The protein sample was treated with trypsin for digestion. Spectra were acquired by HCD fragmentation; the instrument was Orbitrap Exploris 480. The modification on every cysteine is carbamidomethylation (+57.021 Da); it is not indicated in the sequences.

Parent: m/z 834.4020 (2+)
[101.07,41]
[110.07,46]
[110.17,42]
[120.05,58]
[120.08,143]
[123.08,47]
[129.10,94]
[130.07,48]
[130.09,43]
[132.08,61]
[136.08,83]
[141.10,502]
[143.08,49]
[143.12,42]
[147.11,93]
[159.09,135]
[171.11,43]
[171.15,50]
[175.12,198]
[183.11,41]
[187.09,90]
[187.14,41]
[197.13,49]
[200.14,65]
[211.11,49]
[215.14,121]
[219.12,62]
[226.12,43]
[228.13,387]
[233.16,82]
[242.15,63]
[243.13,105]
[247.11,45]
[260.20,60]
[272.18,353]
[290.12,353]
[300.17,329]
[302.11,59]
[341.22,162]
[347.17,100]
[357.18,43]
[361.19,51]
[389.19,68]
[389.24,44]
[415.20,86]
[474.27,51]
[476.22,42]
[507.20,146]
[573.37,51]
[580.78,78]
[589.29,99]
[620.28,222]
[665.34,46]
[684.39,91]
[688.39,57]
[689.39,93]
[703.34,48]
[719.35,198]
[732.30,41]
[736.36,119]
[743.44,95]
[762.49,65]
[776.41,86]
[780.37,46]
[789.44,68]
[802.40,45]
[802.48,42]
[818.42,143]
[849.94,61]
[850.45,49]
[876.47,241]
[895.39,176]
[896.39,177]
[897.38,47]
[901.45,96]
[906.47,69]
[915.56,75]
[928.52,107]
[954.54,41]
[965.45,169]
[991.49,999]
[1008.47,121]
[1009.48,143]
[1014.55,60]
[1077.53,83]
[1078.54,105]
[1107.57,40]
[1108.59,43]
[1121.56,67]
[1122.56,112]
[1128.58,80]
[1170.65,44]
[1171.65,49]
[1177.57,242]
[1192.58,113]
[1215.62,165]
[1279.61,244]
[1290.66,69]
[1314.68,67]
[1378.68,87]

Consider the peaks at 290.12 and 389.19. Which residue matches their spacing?
The gap comes to 99.07. The residue that fits is valine (V), residue mass 99.07.

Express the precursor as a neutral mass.
1666.789 Da, i.e. (m/z − 1.00728) × 2.

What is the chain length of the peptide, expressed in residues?
Its length is 15 residues.

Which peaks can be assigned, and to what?
| m/z | ion |
|---|---|
| 175.12 | y1 |
| 347.17 | y3 |
| 507.20 | y4 |
| 620.28 | y5 |
| 719.35 | y6 |
| 818.42 | y7 |
| 965.45 | y8 |
| 1078.54 | y9 |
| 1192.58 | y10 |
| 1279.61 | y11 |
| 1378.68 | y12 |
| 143.08 | b2 |
| 290.12 | b3 |
| 389.19 | b4 |
| 476.22 | b5 |
| 703.34 | b7 |
| 1014.55 | y9-CH4SO |
| 1128.58 | y10-CH4SO |
| 1215.62 | y11-CH4SO |
| 1314.68 | y12-CH4SO |
| 226.12 | b3-CH4SO |
| 361.19 | a4 |
| 802.40 | precursor-CH4SO 2+ |

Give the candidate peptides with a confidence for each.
{"AAM[Oxidation]VSNLM[Oxidation]VVLCGDR": 0.99}